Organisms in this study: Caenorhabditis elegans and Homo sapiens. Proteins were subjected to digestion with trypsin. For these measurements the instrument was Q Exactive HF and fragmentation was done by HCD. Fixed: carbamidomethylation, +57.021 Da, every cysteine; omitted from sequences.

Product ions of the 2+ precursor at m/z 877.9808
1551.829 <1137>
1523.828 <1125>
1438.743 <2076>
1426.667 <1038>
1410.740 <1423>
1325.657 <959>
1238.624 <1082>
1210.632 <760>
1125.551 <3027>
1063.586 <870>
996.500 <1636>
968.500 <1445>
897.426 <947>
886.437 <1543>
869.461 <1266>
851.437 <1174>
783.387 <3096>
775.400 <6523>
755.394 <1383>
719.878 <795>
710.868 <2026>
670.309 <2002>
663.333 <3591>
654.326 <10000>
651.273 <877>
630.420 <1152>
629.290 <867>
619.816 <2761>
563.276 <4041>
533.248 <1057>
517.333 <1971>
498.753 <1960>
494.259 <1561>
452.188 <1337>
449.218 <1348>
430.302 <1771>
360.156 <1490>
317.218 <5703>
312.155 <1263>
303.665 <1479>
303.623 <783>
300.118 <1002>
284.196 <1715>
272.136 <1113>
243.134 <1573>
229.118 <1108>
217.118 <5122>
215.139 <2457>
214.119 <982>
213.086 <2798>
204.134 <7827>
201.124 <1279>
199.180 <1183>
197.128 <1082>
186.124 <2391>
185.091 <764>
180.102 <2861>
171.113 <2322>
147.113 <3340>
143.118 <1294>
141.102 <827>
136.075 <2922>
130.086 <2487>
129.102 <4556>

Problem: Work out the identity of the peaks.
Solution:
y1 147.113
y2 204.134
y3 317.218
y4 430.302
y5 517.333
y6 630.420
b2 272.136
b4 533.248
b5 670.309
b6 783.387
b7 897.426
b7^2+ 449.218
b8 996.500
b8^2+ 498.753
b9 1125.551
b9^2+ 563.276
b10 1238.624
b10^2+ 619.816
b11 1325.657
b11^2+ 663.333
b12 1438.743
b12^2+ 719.878
b13 1551.829
y1-H2O 129.102
y1-NH3 130.086
y2-H2O 186.124
b11-H2O^2+ 654.326
b12-H2O^2+ 710.868
a6 755.394
a8 968.500
a10 1210.632
a12 1410.740
a13 1523.828
p-NH3^2+ 869.461
int(LG-CO) 143.118
int(LG) 171.113
int(LS) 201.124
int(NV) 214.119
int(EL-CO) 215.139
int(VE) 229.118
int(EL) 243.134
int(LLG) 284.196

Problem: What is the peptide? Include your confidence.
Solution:
1. RDFNHINVELSLLGK, 99%

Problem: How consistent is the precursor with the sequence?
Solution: Calculated m/z 877.9810 implies an error of -0.3 ppm.

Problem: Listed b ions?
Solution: b2, b4, b5, b6, b7, b8, b9, b10, b11, b12 and b13.

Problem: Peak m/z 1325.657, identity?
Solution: The peak at m/z 1325.657 is assigned to b11, which represents the first 11 residues (RDFNHINVELS), charge 1+.